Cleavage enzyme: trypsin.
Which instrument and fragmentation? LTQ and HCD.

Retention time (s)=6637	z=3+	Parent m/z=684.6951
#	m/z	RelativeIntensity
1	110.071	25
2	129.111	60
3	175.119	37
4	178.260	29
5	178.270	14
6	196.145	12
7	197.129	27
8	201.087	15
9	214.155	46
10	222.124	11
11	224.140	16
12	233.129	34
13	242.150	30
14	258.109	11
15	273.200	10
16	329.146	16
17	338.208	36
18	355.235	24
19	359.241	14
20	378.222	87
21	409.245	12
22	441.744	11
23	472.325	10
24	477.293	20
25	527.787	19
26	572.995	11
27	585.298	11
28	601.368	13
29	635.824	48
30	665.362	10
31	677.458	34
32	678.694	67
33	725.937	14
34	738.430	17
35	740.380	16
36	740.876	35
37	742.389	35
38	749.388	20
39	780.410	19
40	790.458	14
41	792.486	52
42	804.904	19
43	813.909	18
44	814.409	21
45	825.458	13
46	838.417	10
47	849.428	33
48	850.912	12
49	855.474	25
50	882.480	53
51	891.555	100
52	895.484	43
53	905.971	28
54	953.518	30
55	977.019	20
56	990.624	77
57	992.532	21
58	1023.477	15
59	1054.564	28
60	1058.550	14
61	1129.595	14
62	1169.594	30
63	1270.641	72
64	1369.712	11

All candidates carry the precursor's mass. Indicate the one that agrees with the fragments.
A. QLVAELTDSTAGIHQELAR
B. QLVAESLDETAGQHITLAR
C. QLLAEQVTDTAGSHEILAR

Option C.

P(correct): 99%
Peak annotations: 110.071 immonium H | 175.119 y_1 | 201.087 internal-AE | 214.155 a_2 | 224.140 b_2-H2O | 242.150 b_2 | 258.109 internal-EQ | 329.146 internal-AEQ | 338.208 b_3-NH3 | 355.235 b_3 | 359.241 y_3 | 409.245 b_4-NH3 | 441.744 y_8++ | 472.325 y_4 | 527.787 y_10++ | 585.298 y_11++ | 601.368 y_5 | 635.824 y_12++ | 665.362 b_6-H2O | 678.694 prec-H2O+++ | 738.430 y_6 | 740.380 y_14-H2O++ | 740.876 y_14-NH3++ | 749.388 y_14++ | 804.904 y_15-H2O++ | 813.909 y_15++ | 814.409 y_15++ M+1 | 825.458 y_7 | 838.417 b_16-H2O++ | 849.428 y_16++ | 882.480 y_8 | 905.971 y_17++ | 953.518 y_9 | 1054.564 y_10 | 1169.594 y_11 | 1270.641 y_12 | 1369.712 y_13